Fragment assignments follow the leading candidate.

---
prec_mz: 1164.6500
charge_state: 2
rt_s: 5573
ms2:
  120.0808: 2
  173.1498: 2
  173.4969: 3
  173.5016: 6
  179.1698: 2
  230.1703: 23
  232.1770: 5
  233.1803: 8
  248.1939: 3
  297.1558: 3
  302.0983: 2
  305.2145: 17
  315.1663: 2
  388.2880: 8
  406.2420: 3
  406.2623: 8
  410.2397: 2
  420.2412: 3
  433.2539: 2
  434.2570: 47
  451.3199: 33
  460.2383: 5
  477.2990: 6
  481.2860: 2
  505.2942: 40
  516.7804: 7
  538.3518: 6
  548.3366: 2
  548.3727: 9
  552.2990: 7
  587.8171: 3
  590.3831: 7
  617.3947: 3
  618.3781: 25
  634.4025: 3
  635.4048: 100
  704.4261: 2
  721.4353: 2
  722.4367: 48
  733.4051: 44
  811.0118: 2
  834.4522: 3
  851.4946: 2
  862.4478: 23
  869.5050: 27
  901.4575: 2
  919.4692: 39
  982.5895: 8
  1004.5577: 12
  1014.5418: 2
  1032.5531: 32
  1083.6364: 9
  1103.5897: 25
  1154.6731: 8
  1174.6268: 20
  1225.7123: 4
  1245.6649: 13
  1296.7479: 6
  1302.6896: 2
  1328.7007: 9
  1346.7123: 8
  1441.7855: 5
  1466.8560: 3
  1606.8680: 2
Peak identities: 451.3199 is y1 | 538.3518 is y2 | 635.4048 is y3 | 722.4367 is y4 | 869.5050 is y5 | 982.5895 is y6 | 1083.6364 is y7 | 1154.6731 is y8 | 1225.7123 is y9 | 1296.7479 is y10 | 1466.8560 is y12 | 434.2570 is b1 | 505.2942 is b2 | 618.3781 is b3 | 733.4051 is b4 | 862.4478 is b5 | 919.4692 is b6 | 1032.5531 is b7 | 1103.5897 is b8 | 1174.6268 is b9 | 1245.6649 is b10 | 1346.7123 is b11 | 1606.8680 is b13 | 617.3947 is y3-18 | 704.4261 is y4-18 | 851.4946 is y5-18 | 901.4575 is b6-18 | 1014.5418 is b7-18 | 1328.7007 is b11-18 | 1441.7855 is b12-18 | 406.2623 is a1 | 477.2990 is a2 | 590.3831 is a3 | 834.4522 is a5 | 1004.5577 is a7 | 302.0983 is int DEG | 315.1663 is int AAAT | 120.0808 is imm. F | 305.2145 is intact tag
Peptide matches:
1. [TMTpro]-EAIDEGIAAATIFSPSK[TMTpro] 0.99
PTMs: a TMTpro tag on the N-terminus and a TMTpro tag on K17 | Chemical formula: C92[13C]14H172N20[15N]4O33 | Calculated mass: 2327.2870 Da | Error: -0.7 ppm | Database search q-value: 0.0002 | Protein match: 5'-nucleotidase, cytosolic IA (Nt5c1a, A0A8I5ZYY7) | Location: 270-286 | Order not shown by the fragments: none

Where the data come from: Species: Rattus norvegicus. Recorded for this sample: material: whole brain. The peptides come from proteins digested with trypsin. The mass spectrometer used was Orbitrap Fusion, with HCD as the fragmentation method.